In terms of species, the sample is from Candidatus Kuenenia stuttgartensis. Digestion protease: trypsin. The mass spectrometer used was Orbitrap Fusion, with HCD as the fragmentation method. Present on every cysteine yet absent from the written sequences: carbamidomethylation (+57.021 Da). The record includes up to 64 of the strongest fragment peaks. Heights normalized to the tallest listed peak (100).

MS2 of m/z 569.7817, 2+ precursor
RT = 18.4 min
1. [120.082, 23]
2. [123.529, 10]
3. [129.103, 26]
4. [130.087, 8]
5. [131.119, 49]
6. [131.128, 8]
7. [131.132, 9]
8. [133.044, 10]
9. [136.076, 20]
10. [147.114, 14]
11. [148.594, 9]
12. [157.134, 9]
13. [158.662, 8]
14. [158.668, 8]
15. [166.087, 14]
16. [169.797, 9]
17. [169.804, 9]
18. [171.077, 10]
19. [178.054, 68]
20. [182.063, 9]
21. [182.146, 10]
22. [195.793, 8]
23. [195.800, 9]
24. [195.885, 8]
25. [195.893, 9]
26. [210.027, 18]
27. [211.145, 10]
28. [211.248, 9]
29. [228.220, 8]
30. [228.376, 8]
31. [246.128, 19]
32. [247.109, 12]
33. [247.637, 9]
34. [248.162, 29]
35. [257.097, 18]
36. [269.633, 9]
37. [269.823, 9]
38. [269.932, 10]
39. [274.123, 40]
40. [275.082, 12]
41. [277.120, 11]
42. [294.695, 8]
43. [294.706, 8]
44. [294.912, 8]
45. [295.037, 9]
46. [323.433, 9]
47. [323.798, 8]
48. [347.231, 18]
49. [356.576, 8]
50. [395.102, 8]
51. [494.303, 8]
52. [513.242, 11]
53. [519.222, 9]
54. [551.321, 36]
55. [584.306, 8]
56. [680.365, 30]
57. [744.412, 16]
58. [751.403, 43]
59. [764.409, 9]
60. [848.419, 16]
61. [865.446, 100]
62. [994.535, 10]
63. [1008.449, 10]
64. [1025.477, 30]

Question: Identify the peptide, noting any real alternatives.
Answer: LCNAEGFVTK (secure)

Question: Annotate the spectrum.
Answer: 120.082 = imm(F); 129.103 = y1-H2O; 130.087 = y1-NH3; 133.044 = imm(C(cam)); 147.114 = y1; 246.128 = a2; 248.162 = y2; 274.123 = b2; 275.082 = internal-CN; 347.231 = y3; 494.303 = y4; 513.242 = y9++; 551.321 = y5; 680.365 = y6; 751.403 = y7; 848.419 = y8-NH3; 865.446 = y8; 1008.449 = y9-NH3; 1025.477 = y9

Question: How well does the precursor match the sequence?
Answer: Calculated m/z: 569.7817; error: 0.0 ppm.

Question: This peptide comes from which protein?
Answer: Similar to NADH oxidase (kustd1906, Q1PZY3, Kuenenia stuttgartiensis), residues 49 to 58 (other genes whose proteins hold it: 2).

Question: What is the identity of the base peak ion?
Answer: That peak, m/z 865.446, is y8: the last 8 residues (NAEGFVTK), charge 1+.

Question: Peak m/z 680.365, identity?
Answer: The peak at m/z 680.365 belongs to y6, i.e. the last 6 residues (EGFVTK), charge 1+.